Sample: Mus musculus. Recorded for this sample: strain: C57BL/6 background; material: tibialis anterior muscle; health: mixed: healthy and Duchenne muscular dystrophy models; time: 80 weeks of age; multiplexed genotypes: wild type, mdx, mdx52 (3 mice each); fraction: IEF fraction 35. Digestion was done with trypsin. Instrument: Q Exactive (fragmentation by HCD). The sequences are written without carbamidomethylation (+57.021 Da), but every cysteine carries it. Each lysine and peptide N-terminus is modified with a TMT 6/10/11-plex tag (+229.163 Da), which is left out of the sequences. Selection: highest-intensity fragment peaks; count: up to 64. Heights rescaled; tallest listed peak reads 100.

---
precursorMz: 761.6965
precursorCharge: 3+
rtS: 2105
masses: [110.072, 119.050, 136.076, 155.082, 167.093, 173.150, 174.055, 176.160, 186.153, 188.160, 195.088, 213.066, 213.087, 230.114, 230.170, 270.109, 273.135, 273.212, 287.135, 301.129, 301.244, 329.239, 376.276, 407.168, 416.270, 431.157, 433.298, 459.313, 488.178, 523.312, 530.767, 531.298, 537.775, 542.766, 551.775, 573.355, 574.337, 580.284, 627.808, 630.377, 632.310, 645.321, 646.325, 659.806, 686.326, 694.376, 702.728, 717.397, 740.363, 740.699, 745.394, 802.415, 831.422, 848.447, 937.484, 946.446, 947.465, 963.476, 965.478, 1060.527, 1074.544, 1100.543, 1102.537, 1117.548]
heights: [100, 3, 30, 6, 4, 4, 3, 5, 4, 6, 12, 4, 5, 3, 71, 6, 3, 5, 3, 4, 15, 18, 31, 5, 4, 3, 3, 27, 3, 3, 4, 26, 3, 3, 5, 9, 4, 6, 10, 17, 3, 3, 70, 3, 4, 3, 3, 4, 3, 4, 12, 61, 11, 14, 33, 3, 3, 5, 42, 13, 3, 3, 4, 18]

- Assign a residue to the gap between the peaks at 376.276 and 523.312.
  The peaks are 147.036 apart, matching methionine (M) with oxidation with residue mass 147.035.

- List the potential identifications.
  VSDDVGYHGPDW[Dioxidation]GNM[Oxidation]K, probability 90%

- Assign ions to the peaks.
  - 110.072: H immonium
- 230.170: whole tag
- 646.325: b4
- 802.415: b6
- 965.478: b7
- 937.484: a7
- 376.276: y1
- 136.076: Y immonium
- 459.313: y2-CH4SO
- 531.298: b3
- 1117.548: y8-CH4SO
- 329.239: b1
- 630.377: y4-CH4SO
- 301.244: a1
- 848.447: y5-CH4SO
- 1060.527: y7-CH4SO
- 745.394: b5
- 195.088: internal-HG
- 627.808: y9-CH4SO++
- 573.355: y3-CH4SO
- 155.082: internal-GP
- 270.109: internal-GPD
- 580.284: b9++
- 963.476: y6-CH4SO
- 407.168: internal-HGPD
- 213.087: internal-PD
- 551.775: b8++
- 1102.537: b8
- 717.397: a5
- 167.093: internal-HG-CO
- 740.699: precursor-CH4SO+++ 13C
- 416.270: b2
- 686.326: b11++
- 301.129: internal-YH
- 488.178: internal-GPDW[Dioxidation]
- 659.806: y9++
- 1074.544: a8
- 542.766: b8-H2O++
- 273.135: internal-YH-CO
- 947.465: b7-H2O
- 523.312: y2
- 431.157: internal-PDW[Dioxidation]
- 740.363: precursor-CH4SO+++
- 694.376: y4

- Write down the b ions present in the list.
  b1, b2, b3, b4, b5, b6, b7, b8, b9 and b11.

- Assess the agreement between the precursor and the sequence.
  The expected m/z is 761.6966, making the error -0.1 ppm.

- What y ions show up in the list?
  y1, y2, y4 and y9.

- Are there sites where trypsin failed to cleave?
  Zero.